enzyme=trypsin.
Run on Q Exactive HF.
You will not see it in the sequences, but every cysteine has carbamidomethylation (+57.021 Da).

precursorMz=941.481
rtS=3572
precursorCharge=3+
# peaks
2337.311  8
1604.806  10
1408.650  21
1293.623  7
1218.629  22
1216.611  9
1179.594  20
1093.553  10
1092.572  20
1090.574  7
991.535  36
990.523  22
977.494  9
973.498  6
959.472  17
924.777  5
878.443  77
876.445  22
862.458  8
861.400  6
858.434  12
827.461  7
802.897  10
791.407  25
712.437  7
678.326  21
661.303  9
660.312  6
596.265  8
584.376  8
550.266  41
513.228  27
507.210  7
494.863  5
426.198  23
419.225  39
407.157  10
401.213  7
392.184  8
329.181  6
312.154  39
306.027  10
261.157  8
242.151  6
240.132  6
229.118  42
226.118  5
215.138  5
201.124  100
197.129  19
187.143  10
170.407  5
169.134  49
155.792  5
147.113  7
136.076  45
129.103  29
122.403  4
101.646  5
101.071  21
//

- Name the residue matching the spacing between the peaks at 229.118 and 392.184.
  A residue mass of 163.063, that of tyrosine (Y), matches the observed gap of 163.066.

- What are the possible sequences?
  DIYDQKLTLQPVDNSTISLQMGTNK
Assignment confidence: 0.99
Next best: none close

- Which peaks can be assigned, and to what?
  m/z 101.071: imm Q
m/z 129.103: y1-H2O
m/z 136.076: imm Y
m/z 147.113: y1
m/z 169.134: int PV-CO
m/z 187.143: int LT-CO
m/z 197.129: int PV
m/z 201.124: a2
m/z 215.138: int LT
m/z 226.118: int QP
m/z 229.118: b2
m/z 242.151: int LQ
m/z 261.157: y2
m/z 312.154: int PVD
m/z 329.181: int SLQ
m/z 392.184: b3
m/z 401.213: y4-H2O
m/z 407.157: int YDQ
m/z 419.225: y4
m/z 426.198: int PVDN
m/z 507.210: b4
m/z 513.228: int PVDNS
m/z 550.266: y5
m/z 660.312: y6-H2O
m/z 661.303: y6-NH3
m/z 678.326: y6
m/z 791.407: y7
m/z 802.897: y15(2+)
m/z 858.434: b7-H2O
m/z 861.400: y8-NH3
m/z 876.445: b7
m/z 878.443: y8
m/z 959.472: b8-H2O
m/z 973.498: y9-H2O
m/z 977.494: b8
m/z 991.535: y9
m/z 1090.574: b9
m/z 1092.572: y10
m/z 1179.594: y11
m/z 1218.629: b10
m/z 1293.623: y12
m/z 1408.650: y13
m/z 1604.806: y15

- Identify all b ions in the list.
  b2, b3, b4, b7, b8, b9 and b10.

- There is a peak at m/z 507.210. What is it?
  The signal at m/z 507.210 is annotated b4: the first 4 residues (DIYD), charge 1+.

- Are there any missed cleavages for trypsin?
  1, after K6.